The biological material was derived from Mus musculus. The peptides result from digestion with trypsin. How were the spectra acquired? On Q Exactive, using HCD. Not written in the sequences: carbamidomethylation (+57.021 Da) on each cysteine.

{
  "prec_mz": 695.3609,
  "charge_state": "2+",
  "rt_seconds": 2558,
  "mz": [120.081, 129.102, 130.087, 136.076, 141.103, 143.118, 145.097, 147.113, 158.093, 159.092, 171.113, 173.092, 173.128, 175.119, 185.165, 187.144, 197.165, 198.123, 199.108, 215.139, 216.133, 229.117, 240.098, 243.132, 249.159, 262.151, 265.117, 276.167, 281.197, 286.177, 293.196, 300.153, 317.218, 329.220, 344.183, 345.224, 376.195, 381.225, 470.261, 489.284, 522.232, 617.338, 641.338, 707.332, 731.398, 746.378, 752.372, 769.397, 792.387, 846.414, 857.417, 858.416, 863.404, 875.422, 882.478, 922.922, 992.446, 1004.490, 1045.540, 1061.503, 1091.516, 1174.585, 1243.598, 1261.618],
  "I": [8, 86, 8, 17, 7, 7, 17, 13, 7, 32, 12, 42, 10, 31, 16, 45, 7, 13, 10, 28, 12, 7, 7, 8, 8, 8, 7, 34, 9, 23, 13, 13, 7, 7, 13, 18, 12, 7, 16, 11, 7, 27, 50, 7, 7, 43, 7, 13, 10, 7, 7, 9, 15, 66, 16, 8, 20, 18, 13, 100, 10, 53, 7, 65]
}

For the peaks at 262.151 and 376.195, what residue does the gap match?
A residue mass of 114.043, that of asparagine (N), matches the observed gap of 114.044.

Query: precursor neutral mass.
Neutral mass: 1388.707 Da; formula: (m/z − 1.00728) × 2.

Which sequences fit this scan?
1. KSIWEEQINSR (very high, 99%)

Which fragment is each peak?
158.093 y1-NH3; 159.092 imm W; 175.119 y1; 198.123 b2-H2O; 199.108 b2-NH3; 216.133 b2; 262.151 y2; 329.220 b3; 376.195 y3; 617.338 y5; 746.378 y6; 857.417 y7-H2O; 875.422 y7; 1061.503 y8; 1174.585 y9; 1243.598 y10-H2O; 1261.618 y10
Looks chimeric with: ADIVENQVMDTR/2 at m/z 695.83, with 276.167 y2; 300.153 b3; 522.232 y4; 863.404 y7; 992.446 y8; 1091.516 y9